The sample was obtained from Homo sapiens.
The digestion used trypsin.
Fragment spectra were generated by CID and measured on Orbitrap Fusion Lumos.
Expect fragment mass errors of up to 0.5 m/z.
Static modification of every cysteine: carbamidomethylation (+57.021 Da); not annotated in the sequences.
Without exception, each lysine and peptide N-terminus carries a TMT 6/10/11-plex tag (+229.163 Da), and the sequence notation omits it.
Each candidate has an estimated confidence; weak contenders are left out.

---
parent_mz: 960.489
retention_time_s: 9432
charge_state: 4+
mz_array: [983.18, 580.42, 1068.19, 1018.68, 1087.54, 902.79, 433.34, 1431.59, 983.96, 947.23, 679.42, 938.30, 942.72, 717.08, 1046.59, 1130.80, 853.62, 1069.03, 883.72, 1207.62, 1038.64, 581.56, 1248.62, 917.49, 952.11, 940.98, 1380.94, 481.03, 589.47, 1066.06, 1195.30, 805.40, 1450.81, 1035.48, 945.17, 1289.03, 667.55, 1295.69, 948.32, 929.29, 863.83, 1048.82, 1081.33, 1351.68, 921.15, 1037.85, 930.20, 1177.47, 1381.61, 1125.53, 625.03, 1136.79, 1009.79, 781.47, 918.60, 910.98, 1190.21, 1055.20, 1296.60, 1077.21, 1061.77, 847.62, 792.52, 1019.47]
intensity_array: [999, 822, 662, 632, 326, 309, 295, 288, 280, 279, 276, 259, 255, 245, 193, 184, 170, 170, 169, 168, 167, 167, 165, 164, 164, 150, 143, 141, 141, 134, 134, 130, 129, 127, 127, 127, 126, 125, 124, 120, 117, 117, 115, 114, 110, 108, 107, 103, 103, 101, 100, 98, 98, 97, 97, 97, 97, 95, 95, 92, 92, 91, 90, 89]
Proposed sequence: INEAFIEMATTEDAQAAVDYYTTTPALVFGK
P(correct): 99%
Modifications: only the fixed ones; Calculated mass: 3837.9429 Da; Matched intensity: 49%; Measured neutral mass: 3837.927 Da; Order not shown by the fragments: I1-I6, M8-A9, D13-A14, Q15-A16, Y20-T23, P25-A26, G30-K31
Assignments: 433.34 -> y2 | 481.03 -> y7^2 | 580.42 -> y3 | 581.56 -> y3+i | 679.42 -> y4 | 792.52 -> y5 | 902.79 -> y14^2 | 917.49 -> b6 | 918.60 -> b6+i | 938.30 -> y15^2 | 983.18 -> b16^2 | 1018.68 -> b17^2 | 1037.85 -> y17^2 | 1046.59 -> b7 | 1061.77 -> y8 | 1068.19 -> b18^2 | 1125.53 -> b19^2 | 1130.80 -> y19^2 | 1195.30 -> y20^2 | 1248.62 -> b9 | 1450.81 -> b11